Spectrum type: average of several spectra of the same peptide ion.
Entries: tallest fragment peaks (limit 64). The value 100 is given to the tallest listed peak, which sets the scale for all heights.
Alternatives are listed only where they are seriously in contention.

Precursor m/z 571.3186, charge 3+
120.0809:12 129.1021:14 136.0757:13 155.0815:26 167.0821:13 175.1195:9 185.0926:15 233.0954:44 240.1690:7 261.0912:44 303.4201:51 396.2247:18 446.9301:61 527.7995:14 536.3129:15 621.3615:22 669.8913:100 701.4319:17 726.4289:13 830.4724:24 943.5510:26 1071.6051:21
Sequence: EMLPGIQLESPKITR (confidence 0.99)
Modified residues: none
Fragment ions: int(PG) at 155.0815, int(SP-H2O) at 167.0821, y1 at 175.1195, int(SP) at 185.0926, a2 at 233.0954, b2 at 261.0912, int(PGIQ) at 396.2247, y12+++ at 446.9301, y9-NH3++ at 527.7995, y9++ at 536.3129, y11++ at 621.3615, y12++ at 669.8913, y6 at 701.4319, y13++ at 726.4289, y7 at 830.4724, y8 at 943.5510, y9 at 1071.6051

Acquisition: The sample was obtained from Escherichia coli. The experiment used HCD for fragmentation.